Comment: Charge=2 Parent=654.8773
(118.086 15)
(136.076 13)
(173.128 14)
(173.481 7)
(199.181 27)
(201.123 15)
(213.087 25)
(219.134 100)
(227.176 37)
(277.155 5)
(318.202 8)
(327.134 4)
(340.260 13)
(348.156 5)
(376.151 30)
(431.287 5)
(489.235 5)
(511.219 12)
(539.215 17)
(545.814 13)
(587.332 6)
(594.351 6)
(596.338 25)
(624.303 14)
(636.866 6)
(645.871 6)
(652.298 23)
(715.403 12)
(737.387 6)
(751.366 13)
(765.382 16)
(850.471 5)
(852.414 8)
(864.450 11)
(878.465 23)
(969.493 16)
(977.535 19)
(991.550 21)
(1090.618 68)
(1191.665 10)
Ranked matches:
  LLLPDYYLVTV [near certain]
Theoretical neutral mass: 1307.7377 Da | Precursor error: +1.8 ppm | Explained intensity: 76% | Backbone bonds with an ion: 7 of 10 | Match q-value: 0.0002 | Residues whose order the peaks leave open: P4-Y6
Ions assigned: y1 118.086, imm Y 136.076, a2 199.181, y2-H2O 201.123, internal PD 213.087, y2 219.134, b2 227.176, internal YL 277.155, y3 318.202, internal YY 327.134, b3 340.260, internal PDY 376.151, y4 431.287, internal LPDY 489.235, internal PDYY 539.215, y5 594.351, p-H2O++ 645.871, internal PDYYL 652.298, b6 715.403, internal PDYYLV 751.366, a7 850.471, b7 878.465, y8 969.493, b8 991.550, b9 1090.618, b10 1191.665

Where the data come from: The sample was prepared from Homo sapiens. Conditions of this sample: run type: fraction series; strain: SK-N-MC expressing HLA-A*02:01; material: cells; health: Ewing sarcoma; treatment: interferon gamma; dose: 100 IU/mL; time: 24 h; extract: HLA class I peptides (bb7.2 immunoprecipitation); fraction: 5. The peptides went into the measurement without being digested by a protease. Run on Orbitrap Fusion, fragmented with HCD.